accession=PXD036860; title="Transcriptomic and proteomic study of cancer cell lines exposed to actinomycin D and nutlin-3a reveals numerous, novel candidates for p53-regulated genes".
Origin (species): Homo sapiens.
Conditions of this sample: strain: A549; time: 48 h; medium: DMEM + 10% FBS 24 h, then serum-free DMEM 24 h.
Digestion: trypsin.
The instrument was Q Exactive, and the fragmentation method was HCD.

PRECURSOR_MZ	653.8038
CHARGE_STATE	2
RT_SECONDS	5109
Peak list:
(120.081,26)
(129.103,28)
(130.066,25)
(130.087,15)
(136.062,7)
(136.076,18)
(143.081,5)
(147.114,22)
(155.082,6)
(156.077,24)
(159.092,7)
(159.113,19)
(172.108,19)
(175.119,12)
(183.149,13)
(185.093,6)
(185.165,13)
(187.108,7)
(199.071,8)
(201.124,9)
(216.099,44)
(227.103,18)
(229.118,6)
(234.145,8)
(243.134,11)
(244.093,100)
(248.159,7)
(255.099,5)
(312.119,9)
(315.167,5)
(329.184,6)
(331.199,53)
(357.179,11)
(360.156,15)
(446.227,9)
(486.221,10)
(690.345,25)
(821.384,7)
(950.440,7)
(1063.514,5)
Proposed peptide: [Carbamidomethyl]-ADIEMPFDPSK (moderate, 65%) or AD[Carbamidomethyl]IEMPFDPSK (very low, 5%)
Too few site-determining ions to place the modification firmly.
Observed mass: 1305.593 Da
Marked peaks for the leading candidate: y1 at 147.11, y2 at 234.15, y3 at 331.20, y4 at 446.23, y6 at 690.35, y7 at 821.38, y8 at 950.44, y9 at 1063.51, b2 at 244.09, b3 at 357.18, b4 at 486.22, y1-H2O at 129.10, y1-NH3 at 130.09, a2 at 216.10, a3 at 329.18, PS internal at 185.09, DI-CO internal at 201.12, DI internal at 229.12, IE internal at 243.13, PFD internal at 360.16, Imm-F at 120.08